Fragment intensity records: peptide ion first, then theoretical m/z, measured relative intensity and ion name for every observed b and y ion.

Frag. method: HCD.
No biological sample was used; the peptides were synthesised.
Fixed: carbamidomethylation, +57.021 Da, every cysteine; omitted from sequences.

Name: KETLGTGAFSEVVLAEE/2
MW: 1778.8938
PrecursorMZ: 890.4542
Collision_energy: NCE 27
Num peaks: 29
148.060 28 y1
258.145 6 b2
277.103 55 y2
348.140 51 y3
359.193 8 b3
461.224 52 y4
472.277 15 b4
496.756 2 b10²⁺
529.298 8 b5
560.293 21 y5
561.277 44 b11²⁺
610.812 100 b12²⁺
630.346 17 b6
659.361 6 y6
660.346 81 b13²⁺
687.367 10 b7
716.888 30 b14²⁺
752.406 21 b15²⁺
758.404 20 b8
816.928 18 b16²⁺
875.436 4 y8
905.473 19 b9
992.505 9 b10
1093.541 2 y10
1121.547 46 b11
1220.616 73 b12
1319.684 83 b13
1432.768 26 b14
1503.805 9 b15

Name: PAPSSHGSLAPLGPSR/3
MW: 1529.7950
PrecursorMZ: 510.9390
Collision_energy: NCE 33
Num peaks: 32
169.097 52 b2
175.119 6 y1
262.151 1 y2
265.158 1 y5²⁺
266.150 2 b3
289.140 5 b6²⁺
313.685 34 y6²⁺
317.651 7 b7²⁺
349.203 3 y7²⁺
359.204 10 y3
361.167 22 b8²⁺
416.225 40 y4
417.709 20 b9²⁺
453.227 11 b10²⁺
501.754 3 b11²⁺
529.309 22 y5
546.301 15 y11²⁺
577.273 2 b6
589.817 10 y12²⁺
626.362 100 y6
633.333 9 y13²⁺
681.860 83 y14²⁺
697.399 27 y7
717.378 21 y15²⁺
721.326 5 b8
810.483 10 y8
834.410 6 b9
897.515 10 y9
905.448 11 b10
954.537 26 y10
1091.596 3 y11
1178.628 1 y12

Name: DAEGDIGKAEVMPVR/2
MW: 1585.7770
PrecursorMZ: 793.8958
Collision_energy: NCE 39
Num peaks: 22
175.119 28 y1
187.071 47 b2
274.187 1 y2
316.114 19 b3
371.240 31 y3
373.135 13 b4
465.265 4 y8²⁺
488.162 19 b5
493.776 6 y9²⁺
502.281 20 y4
550.318 1 y10²⁺
601.349 33 y5
636.342 2 y12²⁺
730.392 30 y6
801.429 77 y7
857.400 1 b9
929.524 21 y8
986.545 100 y9
1099.629 26 y10
1214.656 6 y11
1271.678 17 y12
1400.720 3 y13

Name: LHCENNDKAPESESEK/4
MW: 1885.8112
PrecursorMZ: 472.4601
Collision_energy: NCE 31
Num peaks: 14
147.113 48 y1
251.150 66 b2
363.187 69 y3
403.182 10 y7²⁺
492.230 28 y4
541.738 48 b9²⁺
579.262 100 y5
617.283 9 y11²⁺
654.266 11 b5
708.305 14 y6
768.309 8 b6
805.357 31 y7
876.395 12 y8
883.336 11 b7

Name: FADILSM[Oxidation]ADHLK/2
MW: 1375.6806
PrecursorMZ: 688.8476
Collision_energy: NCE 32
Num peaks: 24
147.113 8 y1
219.113 25 b2
260.197 6 y2
334.140 100 b3
397.256 16 y3
409.197 2 y7²⁺
447.224 18 b4
465.739 6 y8²⁺
512.283 6 y4
522.281 4 y9²⁺
560.308 6 b5
579.795 8 y10²⁺
583.320 10 y5
615.313 7 y11²⁺
647.340 1 b6
730.355 10 y6
794.375 1 b7
817.387 56 y7
930.471 48 y8
1043.555 9 y9
1117.498 2 b10
1158.582 15 y10
1229.620 3 y11
1230.582 2 b11

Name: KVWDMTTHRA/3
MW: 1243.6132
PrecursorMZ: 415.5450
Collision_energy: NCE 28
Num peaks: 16
192.111 15 y3²⁺
228.171 8 b2
242.635 16 y4²⁺
246.156 10 y2
293.159 12 y5²⁺
358.679 24 y6²⁺
383.215 59 y3
484.263 100 y4
509.232 58 y8²⁺
529.277 47 b4
558.766 56 y9²⁺
585.310 56 y5
660.317 20 b5
716.351 17 y6
761.365 6 b6
831.378 34 y7

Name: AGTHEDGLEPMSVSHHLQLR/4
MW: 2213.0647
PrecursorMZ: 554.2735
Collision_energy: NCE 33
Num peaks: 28
129.066 1 b2
175.119 11 y1
288.203 5 y2
333.706 12 y5²⁺
367.172 5 b4
402.235 12 y6²⁺
403.217 1 y10³⁺
416.262 13 y3
435.568 36 y11³⁺
445.751 23 y7²⁺
455.699 2 b9²⁺
495.286 10 y8²⁺
496.215 8 b5
529.346 26 y4
538.802 68 y9²⁺
604.322 43 y10²⁺
611.242 6 b6
652.848 100 y11²⁺
666.405 36 y5
668.263 37 b7
717.370 2 y12²⁺
781.348 52 b8
803.464 15 y6
890.495 27 y7
910.390 28 b9
989.564 5 y8
1076.596 12 y9
1207.636 4 y10

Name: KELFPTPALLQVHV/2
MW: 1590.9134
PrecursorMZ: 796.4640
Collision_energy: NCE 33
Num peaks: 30
118.086 4 y1
255.145 100 y2
258.145 32 b2
354.214 23 y3
371.229 35 b3
438.769 10 y8²⁺
482.272 18 y4
499.289 4 b9²⁺
518.297 68 b4
537.819 7 y10²⁺
555.832 4 b10²⁺
595.356 15 y5
611.353 5 y11²⁺
619.861 2 b11²⁺
669.395 2 b12²⁺
708.440 7 y6
716.398 11 b6
737.924 11 b13²⁺
779.477 5 y7
876.530 36 y8
884.488 6 b8
977.578 7 y9
997.572 7 b9
1074.631 75 y10
1110.656 7 b10
1221.699 16 y11
1238.714 8 b11
1334.783 5 y12
1337.783 10 b12
1463.826 2 y13

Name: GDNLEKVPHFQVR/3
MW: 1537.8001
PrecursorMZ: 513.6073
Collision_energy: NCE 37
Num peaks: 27
173.056 13 b2
175.119 12 y1
274.187 3 y2
275.161 1 y4²⁺
287.099 12 b3
343.690 25 y5²⁺
392.217 42 y6²⁺
400.183 3 b4
402.246 12 y3
441.751 5 y7²⁺
495.754 1 b9²⁺
505.798 6 y8²⁺
529.225 2 b5
549.314 48 y4
570.320 7 y9²⁺
626.862 2 y10²⁺
633.317 1 b11²⁺
657.320 1 b6
683.883 1 y11²⁺
686.373 17 y5
741.397 1 y12²⁺
756.389 4 b7
783.426 100 y6
853.441 1 b8
882.494 11 y7
1010.589 3 y8
1139.632 1 y9

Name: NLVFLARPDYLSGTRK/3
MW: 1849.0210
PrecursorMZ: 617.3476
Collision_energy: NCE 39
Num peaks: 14
147.113 54 y1
228.134 47 b2
327.203 15 b3
474.271 6 b4
548.315 14 y5
632.344 23 y11²⁺
661.399 6 y6
688.886 14 y12²⁺
762.420 100 y13²⁺
774.414 19 b14²⁺
811.954 37 y14²⁺
824.462 28 y7
868.496 10 y15²⁺
1036.542 29 y9

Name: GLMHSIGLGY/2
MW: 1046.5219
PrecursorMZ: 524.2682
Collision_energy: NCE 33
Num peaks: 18
171.113 7 b2
182.081 100 y1
239.103 94 y2
320.168 1 b6²⁺
348.679 1 b7²⁺
352.187 3 y3
409.208 1 y4
433.731 1 b9²⁺
439.212 11 b4
439.215 11 y8²⁺
526.244 22 b5
609.324 3 y6
639.328 12 b6
696.350 48 b7
746.383 2 y7
809.434 23 b8
866.455 20 b9
877.424 2 y8

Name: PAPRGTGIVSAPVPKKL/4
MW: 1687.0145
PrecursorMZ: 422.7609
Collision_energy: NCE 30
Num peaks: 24
132.102 10 y1
169.097 20 b2
243.176 17 y4²⁺
260.197 40 y2
290.664 1 b6²⁺
319.174 4 b7²⁺
341.237 21 y6²⁺
375.716 35 b8²⁺
376.755 2 y7²⁺
388.292 9 y3
425.251 34 b9²⁺
468.767 45 b10²⁺
485.345 100 y4
504.285 16 b11²⁺
507.315 3 y15³⁺
530.995 1 y16³⁺
554.858 1 y11²⁺
584.413 7 y5
637.342 10 b7
681.466 19 y6
750.426 32 b8
849.494 5 b9
936.526 2 b10
1007.563 3 b11

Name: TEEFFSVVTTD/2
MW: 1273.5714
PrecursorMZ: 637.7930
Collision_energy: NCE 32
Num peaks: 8
134.045 10 y1
231.098 63 b2
235.092 100 y2
336.140 28 y3
360.140 47 b3
507.209 17 b4
741.309 10 b6
840.377 7 b7